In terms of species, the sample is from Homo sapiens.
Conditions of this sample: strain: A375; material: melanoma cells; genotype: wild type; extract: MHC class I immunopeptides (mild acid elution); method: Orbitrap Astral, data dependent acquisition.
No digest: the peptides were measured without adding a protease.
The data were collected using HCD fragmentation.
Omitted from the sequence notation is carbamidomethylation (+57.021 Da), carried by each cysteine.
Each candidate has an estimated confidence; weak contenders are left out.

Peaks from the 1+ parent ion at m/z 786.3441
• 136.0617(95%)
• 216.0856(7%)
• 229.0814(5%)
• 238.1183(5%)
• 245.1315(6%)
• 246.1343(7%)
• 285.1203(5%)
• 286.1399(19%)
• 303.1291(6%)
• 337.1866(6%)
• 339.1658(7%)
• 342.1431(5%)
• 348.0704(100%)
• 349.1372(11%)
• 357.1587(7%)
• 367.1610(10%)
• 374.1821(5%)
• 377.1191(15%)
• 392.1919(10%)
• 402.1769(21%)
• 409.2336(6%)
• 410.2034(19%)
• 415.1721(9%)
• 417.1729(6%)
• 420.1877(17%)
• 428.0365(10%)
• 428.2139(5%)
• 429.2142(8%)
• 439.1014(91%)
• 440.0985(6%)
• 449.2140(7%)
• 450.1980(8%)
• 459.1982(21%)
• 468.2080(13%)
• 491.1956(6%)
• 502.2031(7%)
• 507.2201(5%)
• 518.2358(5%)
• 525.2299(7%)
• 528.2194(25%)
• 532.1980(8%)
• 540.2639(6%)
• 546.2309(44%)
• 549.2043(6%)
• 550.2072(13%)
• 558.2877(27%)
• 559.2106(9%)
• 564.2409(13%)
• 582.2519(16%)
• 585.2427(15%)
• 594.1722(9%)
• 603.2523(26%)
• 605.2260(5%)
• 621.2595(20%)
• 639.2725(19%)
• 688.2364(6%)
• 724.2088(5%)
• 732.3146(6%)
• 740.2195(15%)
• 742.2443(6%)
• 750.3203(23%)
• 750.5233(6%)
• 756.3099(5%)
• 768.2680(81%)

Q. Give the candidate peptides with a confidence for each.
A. FGGGTGSGF
ID confidence: 0.99
Other contenders: -

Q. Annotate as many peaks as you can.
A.
internal GTGS: 303.1291
y4: 367.1610
a5: 392.1919
b5-H2O: 402.1769
b5: 420.1877
y5-H2O: 450.1980
b6-H2O: 459.1982
y5: 468.2080
y6-H2O: 507.2201
y6: 525.2299
b7-H2O: 546.2309
b7: 564.2409
y7: 582.2519
b8-H2O: 603.2523
b8: 621.2595
y8: 639.2725

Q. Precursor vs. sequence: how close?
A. Calc. m/z 786.3417, error +3.1 ppm.